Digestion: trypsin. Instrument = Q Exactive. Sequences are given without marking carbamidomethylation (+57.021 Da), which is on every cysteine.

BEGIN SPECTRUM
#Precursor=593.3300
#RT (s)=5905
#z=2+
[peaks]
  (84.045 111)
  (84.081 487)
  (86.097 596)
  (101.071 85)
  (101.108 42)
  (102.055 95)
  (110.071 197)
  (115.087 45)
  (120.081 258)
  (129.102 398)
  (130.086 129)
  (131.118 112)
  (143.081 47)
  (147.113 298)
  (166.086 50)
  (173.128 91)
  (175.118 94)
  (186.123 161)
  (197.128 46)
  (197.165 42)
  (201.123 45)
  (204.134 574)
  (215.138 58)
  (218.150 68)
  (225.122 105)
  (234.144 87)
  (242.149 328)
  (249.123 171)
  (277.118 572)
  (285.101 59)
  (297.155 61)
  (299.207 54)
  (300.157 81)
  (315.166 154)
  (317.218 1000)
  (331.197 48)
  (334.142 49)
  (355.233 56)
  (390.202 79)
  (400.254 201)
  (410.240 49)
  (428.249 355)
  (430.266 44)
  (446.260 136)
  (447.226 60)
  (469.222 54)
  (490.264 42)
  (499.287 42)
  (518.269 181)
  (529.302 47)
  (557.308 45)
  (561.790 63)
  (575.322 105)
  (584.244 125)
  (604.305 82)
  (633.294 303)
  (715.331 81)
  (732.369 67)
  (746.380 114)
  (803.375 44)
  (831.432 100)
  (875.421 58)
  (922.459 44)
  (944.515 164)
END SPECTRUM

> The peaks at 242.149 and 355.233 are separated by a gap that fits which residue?
The step is 113.084; leucine or isoleucine (L/I) has residue mass 113.084 and matches it.

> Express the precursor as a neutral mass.
1184.645 Da, found by subtracting 1.00728 from the m/z and multiplying the difference by 2.

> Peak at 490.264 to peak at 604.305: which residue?
The two peaks differ by 114.041; this matches asparagine (N), residue mass 114.043.

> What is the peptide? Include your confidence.
LQLVQNGQSAK (confidence 0.90)

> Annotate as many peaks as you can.
86.097 is imm(L/I) | 84.081 is imm(K-17) | 129.102 is y1-18 | 242.149 is b2 | 147.113 is y1 | 944.515 is y9 | 130.086 is y1-17 | 84.045 is imm(Q-17) | 225.122 is b2-17 | 831.432 is y8 | 101.071 is imm(Q) | 604.305 is y6 | 715.331 is y7-17 | 218.150 is y2 | 732.369 is y7 | 355.233 is b3 | 201.123 is y2-17 | 490.264 is y5 | 101.108 is imm(K)

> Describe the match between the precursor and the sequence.
Compared with the calculated m/z (593.3329), the error amounts to -5.0 ppm.

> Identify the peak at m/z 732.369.
The ion observed at m/z 732.369 is y7. It represents the last 7 residues (QNGQSAK), charge 1+.

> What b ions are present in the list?
b2 and b3.